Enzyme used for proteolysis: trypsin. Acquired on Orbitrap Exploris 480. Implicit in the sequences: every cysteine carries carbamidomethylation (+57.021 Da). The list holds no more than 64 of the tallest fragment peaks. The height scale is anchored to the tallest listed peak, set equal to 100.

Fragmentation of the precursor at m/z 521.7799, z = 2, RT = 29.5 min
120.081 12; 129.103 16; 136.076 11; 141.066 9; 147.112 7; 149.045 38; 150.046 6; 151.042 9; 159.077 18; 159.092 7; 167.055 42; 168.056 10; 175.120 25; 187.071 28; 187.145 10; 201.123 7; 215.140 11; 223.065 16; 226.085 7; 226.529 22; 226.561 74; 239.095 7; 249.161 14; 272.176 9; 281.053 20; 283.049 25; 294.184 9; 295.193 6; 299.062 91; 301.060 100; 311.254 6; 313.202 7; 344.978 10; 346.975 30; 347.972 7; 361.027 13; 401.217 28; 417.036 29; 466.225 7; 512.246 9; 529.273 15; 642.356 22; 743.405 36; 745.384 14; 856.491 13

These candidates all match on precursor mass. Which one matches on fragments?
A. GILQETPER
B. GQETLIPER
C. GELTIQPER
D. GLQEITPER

Candidate C: GELTIQPER.

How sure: 0.99
Annotated peaks: 159.08 is a2; 175.12 is y1; 187.07 is b2; 401.22 is y3; 512.25 is y4-NH3; 529.27 is y4; 642.36 is b6; 743.41 is y6; 856.49 is y7